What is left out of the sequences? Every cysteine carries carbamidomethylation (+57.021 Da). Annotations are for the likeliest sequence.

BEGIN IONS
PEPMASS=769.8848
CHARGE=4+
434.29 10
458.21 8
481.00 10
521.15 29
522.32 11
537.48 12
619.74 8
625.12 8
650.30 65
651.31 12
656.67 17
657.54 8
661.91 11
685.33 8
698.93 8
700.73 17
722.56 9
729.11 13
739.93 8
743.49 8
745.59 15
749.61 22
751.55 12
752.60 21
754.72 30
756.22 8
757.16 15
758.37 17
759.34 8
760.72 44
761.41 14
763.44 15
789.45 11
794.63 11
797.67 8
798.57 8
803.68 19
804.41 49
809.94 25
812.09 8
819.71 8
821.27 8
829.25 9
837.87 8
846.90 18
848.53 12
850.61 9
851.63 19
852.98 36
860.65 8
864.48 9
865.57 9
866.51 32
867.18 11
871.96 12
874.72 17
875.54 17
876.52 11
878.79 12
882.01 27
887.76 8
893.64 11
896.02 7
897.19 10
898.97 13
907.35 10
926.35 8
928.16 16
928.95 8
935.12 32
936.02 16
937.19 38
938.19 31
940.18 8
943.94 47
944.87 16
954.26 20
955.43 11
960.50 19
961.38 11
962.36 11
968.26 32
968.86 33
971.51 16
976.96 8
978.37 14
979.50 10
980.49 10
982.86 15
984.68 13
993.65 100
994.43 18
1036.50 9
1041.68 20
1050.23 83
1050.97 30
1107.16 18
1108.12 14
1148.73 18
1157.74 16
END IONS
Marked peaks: [(434.29, "y3 +CVR"), (521.15, "y4 +S"), (650.30, "y5 +E"), (763.44, "y6 +L"), (864.48, "y7 +T"), (978.37, "y8 +N"), (980.49, "y17^2+"), (875.54, "b7"), (789.45, "b13^2+"), (937.19, "b16^2+ +HGT"), (625.12, "b16^3+"), (993.65, "b17^2+ +L"), (1050.23, "b18^2+ +I"), (1107.16, "b19^2+ +N"), (1157.74, "b20^2+ +T"), (852.98, "b22^3+ +LE"), (935.12, "b24^3+ +SC"), (758.37, "b6-H2O"), (522.32, "y4 isotope"), (651.31, "y5 isotope"), (876.52, "b7 isotope"), (979.50, "y8 isotope")]
Candidates, best first:
  RPFVEFVLEEAMEHGTLINTLESCVR [0.99]
Mods: only the fixed ones | Theoretical neutral mass: 3075.5158 Da | Intensity explained: 32% | Bond coverage: 12 of 25 | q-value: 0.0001 | Measured neutral mass: 3075.510 Da

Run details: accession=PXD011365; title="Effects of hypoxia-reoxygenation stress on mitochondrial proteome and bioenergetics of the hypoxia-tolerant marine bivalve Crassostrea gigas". organism=Magallana gigas. Sample details: material: gill mitochondria; extract: phosphoprotein-enriched mitochondrial proteins. The proteins were cleaved with trypsin. Fragment masses are of low resolution, good to about 0.5 m/z.